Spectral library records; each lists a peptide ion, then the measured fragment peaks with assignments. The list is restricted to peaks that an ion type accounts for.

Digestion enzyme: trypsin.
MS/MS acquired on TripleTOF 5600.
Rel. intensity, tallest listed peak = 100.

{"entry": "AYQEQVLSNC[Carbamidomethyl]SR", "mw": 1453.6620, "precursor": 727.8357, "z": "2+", "Mz": [101.071,136.076,175.117,207.111,230.115,235.107,258.108,262.153,363.169,368.160,386.166,405.161,422.187,485.239,492.211,519.202,536.227,606.232,610.795,620.271,623.259,701.324,702.312,719.331,736.339,832.421,835.414,919.466,945.464,946.443,963.470,1074.499,1092.514,1202.562,1203.549,1220.574], "intensity": [7.4,9.3,3.1,15.1,3.1,10.0,13.2,2.9,13.3,6.9,9.1,4.0,11.6,3.4,8.5,4.4,16.6,5.1,2.5,7.2,65.4,3.6,6.0,14.3,100.0,5.3,55.8,2.4,3.6,8.9,46.6,11.3,56.2,16.9,12.0,15.7], "assignment": ["imm Q","imm Y","y1","a2","internal-QE-CO","b2","internal-QE","y2","b3","internal-QEQ-H2O","internal-QEQ","y3-NH3","y3","internal-QEQV","b4","y4-NH3","y4","y5-NH3","y10^2","b5","y5","b6-H2O","b6-NH3","b6","y6","b7","y7","b8","y8-H2O","y8-NH3","y8","y9-H2O","y9","y10-H2O","y10-NH3","y10"]}
Probability correct: 0.99